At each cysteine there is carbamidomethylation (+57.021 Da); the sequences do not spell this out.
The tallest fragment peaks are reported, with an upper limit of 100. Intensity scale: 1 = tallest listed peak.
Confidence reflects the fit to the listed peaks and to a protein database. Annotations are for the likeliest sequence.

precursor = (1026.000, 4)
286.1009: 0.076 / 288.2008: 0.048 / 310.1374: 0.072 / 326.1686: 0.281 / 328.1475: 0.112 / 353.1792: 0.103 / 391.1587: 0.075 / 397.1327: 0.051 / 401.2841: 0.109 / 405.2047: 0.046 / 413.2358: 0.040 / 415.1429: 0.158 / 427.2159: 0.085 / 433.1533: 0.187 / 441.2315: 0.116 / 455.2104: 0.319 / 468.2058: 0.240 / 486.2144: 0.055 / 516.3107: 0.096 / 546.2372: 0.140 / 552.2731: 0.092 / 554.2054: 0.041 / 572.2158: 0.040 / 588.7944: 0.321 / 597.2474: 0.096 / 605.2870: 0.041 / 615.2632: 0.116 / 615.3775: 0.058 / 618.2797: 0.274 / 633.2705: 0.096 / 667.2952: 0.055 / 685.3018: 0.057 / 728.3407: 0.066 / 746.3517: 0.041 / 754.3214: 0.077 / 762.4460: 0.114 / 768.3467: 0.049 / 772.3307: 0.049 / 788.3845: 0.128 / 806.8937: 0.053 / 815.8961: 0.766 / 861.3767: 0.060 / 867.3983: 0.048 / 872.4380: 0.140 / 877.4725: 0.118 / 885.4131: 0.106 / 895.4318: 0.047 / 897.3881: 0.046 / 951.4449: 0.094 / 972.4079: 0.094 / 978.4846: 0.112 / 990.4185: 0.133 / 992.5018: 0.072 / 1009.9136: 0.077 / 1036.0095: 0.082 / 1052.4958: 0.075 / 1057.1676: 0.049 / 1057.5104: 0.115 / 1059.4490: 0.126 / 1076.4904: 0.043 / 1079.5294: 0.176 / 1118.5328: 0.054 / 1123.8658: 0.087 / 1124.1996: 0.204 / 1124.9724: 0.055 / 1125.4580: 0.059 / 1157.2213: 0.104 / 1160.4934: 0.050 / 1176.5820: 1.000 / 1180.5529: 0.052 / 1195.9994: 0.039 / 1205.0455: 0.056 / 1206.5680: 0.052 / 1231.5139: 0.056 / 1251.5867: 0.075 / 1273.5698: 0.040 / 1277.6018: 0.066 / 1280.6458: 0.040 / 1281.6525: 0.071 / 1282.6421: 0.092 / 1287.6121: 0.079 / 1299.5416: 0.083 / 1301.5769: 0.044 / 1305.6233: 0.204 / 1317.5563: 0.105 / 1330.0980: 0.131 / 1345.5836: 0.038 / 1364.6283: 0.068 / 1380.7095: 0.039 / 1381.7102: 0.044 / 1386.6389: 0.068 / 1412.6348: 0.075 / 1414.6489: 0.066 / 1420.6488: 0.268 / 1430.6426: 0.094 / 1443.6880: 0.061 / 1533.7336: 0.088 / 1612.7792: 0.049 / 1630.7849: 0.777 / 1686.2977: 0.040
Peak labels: y(4) 405.2047; y(5) +F 552.2731; y(6) +D 667.2952; y(7) +T 768.3467; y(9) +PL 978.4846; y(12) +GQN 1277.6018; y(13) +S 1364.6283; y(23)++ 1301.5769; y(24)++ +G 1330.0980; y(25)++ +I 1386.6389; y(30)+++ 1057.1676; y(32)+++ +AE 1123.8658; b(4) 486.2144; b(20)++ 1057.5104; b(3)-H2O 353.1792; b(4)-H2O 468.2058; b(5)-H2O 615.2632; y(32)+++ M+1 1124.1996
Suggested sequence: EIQDFVAEGGGLLIGGHAWYWAQTHSGQNPLTDFSGNK, probability 90%
Modified residues: none
Source protein: Si:ch211-210b2.2 (LOC115569421, A0A671TIB5)
Taxon: Sparus aurata
Another precursor seems to contribute: CPHALDFSTSNELHMDYVMAAANLYAQTYGLPGSSDR/4 at m/z 1026.47, with y(6) 618.2797; y(8) 788.3845; y(9) 951.4449; y(10) 1052.4958; y(11) 1180.5529; y(12) 1251.5867; y(13) 1414.6489

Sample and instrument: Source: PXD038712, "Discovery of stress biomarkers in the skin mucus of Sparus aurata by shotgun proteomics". Sample origin: Sparus aurata. The sample: material: skin mucus; treatment: hypoxia. The digestion used trypsin. The instrument used was Q Exactive.